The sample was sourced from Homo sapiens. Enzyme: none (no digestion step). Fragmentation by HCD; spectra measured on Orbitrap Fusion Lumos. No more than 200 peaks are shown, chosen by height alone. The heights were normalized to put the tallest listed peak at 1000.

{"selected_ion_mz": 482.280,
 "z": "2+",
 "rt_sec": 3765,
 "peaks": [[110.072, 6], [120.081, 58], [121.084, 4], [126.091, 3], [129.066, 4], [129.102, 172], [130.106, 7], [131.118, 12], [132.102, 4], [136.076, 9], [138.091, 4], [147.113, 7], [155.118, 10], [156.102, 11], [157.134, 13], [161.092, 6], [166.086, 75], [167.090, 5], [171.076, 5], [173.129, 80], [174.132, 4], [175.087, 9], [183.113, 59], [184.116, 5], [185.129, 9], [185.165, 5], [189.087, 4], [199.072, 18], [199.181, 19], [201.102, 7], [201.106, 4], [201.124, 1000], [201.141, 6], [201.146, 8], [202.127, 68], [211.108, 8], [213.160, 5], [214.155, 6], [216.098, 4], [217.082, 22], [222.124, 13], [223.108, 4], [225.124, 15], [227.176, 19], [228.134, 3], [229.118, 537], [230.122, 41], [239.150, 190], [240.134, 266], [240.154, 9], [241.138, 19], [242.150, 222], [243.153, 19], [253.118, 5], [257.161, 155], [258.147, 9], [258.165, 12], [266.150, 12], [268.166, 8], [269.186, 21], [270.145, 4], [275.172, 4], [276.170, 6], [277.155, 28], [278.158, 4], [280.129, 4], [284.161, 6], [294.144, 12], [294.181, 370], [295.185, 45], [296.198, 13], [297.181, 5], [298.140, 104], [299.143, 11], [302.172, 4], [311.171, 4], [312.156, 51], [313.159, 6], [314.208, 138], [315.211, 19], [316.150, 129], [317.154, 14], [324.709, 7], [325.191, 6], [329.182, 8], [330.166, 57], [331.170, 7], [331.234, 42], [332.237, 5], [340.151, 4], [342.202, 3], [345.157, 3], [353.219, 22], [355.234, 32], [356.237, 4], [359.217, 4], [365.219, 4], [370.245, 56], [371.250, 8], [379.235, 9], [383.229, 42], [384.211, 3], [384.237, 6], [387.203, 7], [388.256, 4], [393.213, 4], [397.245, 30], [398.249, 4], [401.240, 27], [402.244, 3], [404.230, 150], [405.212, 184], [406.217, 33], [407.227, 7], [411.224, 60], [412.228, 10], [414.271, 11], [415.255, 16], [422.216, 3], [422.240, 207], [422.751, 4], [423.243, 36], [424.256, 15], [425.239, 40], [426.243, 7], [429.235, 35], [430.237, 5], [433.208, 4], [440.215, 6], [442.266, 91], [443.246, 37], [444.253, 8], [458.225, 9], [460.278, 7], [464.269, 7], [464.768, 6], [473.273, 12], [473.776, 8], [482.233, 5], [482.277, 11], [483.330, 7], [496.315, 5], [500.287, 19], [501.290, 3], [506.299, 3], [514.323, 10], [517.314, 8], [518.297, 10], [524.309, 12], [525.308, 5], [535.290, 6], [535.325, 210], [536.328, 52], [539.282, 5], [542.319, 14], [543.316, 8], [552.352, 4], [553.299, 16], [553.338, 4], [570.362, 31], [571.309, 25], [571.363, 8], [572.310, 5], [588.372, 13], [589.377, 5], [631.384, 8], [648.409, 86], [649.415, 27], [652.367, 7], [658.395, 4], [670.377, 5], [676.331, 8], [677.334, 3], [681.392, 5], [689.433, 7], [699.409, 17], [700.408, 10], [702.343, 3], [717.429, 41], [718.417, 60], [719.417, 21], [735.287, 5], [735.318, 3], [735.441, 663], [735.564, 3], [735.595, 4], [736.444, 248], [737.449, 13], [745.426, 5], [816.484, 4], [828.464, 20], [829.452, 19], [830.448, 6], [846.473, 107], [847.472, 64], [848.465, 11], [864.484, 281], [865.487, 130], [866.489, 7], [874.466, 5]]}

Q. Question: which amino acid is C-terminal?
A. Residue: phenylalanine (F).

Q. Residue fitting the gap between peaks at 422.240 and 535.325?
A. The two peaks differ by 113.085; this matches leucine or isoleucine (L/I), residue mass 113.084.

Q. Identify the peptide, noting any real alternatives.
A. VESLIQKF, probability 85%; VESLLQKF, probability 15%
I/L variants: identical fragment masses.

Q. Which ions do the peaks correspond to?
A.
F immonium	120.081
F immonium iso1	121.084
y1+	166.086
y1+ iso1	167.090
internal ES-CO	189.087
internal ES-H2O	199.072
internal LI-CO	199.181
a2+	201.124
a2+ iso1	202.127
b2-H2O+	211.108
internal IQ-CO	214.155
internal ES	217.082
internal LI	227.176
b2+	229.118
b2+ iso1	230.122
internal IQ	242.150
internal IQ iso1	243.153
internal QK	257.161
internal QK iso1	258.165
y4++	268.166
y2-H2O+	276.170
y2-NH3+	277.155
y2-NH3+ iso1	278.158
y2+	294.181
y2+ iso1	295.185
internal SLI-H2O	296.198
b3-H2O+	298.140
b3-H2O+ iso1	299.143
internal ESL-H2O	312.156
internal ESL-H2O iso1	313.159
internal SLI	314.208
internal SLI iso1	315.211
b3+	316.150
b3+ iso1	317.154
y5++	324.709
internal ESL	330.166
internal ESL iso1	331.170
internal LIQ	355.234
internal LIQ iso1	356.237
y6-H2O++	359.217
internal IQK	370.245
internal IQK iso1	371.250
a4+	401.240
a4+ iso1	402.244
y3-H2O+	404.230
y3-NH3+	405.212
y3-NH3+ iso1	406.217
b4-H2O+	411.224
b4-H2O+ iso1	412.228
y3+	422.240
y3+ iso1	423.243
b4+	429.235
b4+ iso1	430.237
internal SLIQ	442.266
prec-H2O++	473.273
prec-H2O++ iso1	473.776
prec++	482.277
internal LIQK	483.330
a5+	514.323
y4-H2O+	517.314
y4-NH3+	518.297
b5-H2O+	524.309
b5-H2O+ iso1	525.308
y4+	535.325
y4+ iso1	536.328
b5+	542.319
y5-NH3+	631.384
y5+	648.409
y5+ iso1	649.415
b6-H2O+	652.367
b6+	670.377
y6-H2O+	717.429
y6-NH3+	718.417
y6-NH3+ iso1	719.417
y6+	735.441
y6+ iso1	736.444
y6+ iso2	737.449
y7-H2O+	846.473
y7-H2O+ iso1	847.472
y7+	864.484
y7+ iso1	865.487
y7+ iso2	866.489